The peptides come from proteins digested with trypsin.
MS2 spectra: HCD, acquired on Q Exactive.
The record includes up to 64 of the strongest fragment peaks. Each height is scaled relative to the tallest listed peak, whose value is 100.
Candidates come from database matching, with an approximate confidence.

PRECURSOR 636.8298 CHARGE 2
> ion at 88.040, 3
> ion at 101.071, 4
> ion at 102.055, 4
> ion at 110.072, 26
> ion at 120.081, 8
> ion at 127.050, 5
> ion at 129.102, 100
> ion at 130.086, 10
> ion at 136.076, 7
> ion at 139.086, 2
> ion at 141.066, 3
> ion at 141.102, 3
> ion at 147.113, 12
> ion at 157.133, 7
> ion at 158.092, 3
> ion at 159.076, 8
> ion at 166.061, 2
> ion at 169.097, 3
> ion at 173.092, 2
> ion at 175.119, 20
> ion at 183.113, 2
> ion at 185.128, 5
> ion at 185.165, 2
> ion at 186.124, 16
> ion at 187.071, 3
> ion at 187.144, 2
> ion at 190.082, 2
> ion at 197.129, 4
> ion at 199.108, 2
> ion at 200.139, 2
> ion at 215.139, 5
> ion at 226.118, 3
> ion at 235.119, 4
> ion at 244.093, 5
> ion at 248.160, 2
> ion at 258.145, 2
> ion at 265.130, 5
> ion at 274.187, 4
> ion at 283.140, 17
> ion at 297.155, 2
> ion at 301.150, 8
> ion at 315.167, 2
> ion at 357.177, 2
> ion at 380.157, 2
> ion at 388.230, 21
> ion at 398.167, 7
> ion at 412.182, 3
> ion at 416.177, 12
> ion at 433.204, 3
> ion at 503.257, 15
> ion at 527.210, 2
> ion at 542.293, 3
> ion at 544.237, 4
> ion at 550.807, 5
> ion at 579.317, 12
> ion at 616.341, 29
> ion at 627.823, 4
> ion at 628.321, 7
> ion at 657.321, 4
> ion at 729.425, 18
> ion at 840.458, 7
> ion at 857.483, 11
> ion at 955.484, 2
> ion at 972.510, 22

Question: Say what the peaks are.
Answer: 88.040 a1, 101.071 imm. Q, 158.092 y1-17, 175.119 y1, 186.124 int GK, 244.093 int DQ, 274.187 y2, 283.140 b3-18, 301.150 b3, 357.177 int DQI, 388.230 y3, 398.167 b4-18, 416.177 b4, 503.257 y4, 527.210 b5-17, 542.293 y9-17^2, 544.237 b5, 550.807 y9^2, 579.317 y10^2, 616.341 y5, 627.823 precursor-18^2, 628.321 precursor-17^2, 657.321 b6, 729.425 y6, 840.458 y7-17, 857.483 y7, 955.484 y8-17, 972.510 y8

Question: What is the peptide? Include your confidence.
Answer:
1. N(deam)GKDQIIDNVR: confident

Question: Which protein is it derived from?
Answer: Membrane protein, putative phage protein (VSAL_I1921, B6EGM6), residues 80 to 90.

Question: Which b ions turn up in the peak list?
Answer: b3, b4, b5 and b6.

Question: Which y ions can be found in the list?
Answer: y1, y2, y3, y4, y5, y6, y7, y8, y9 and y10.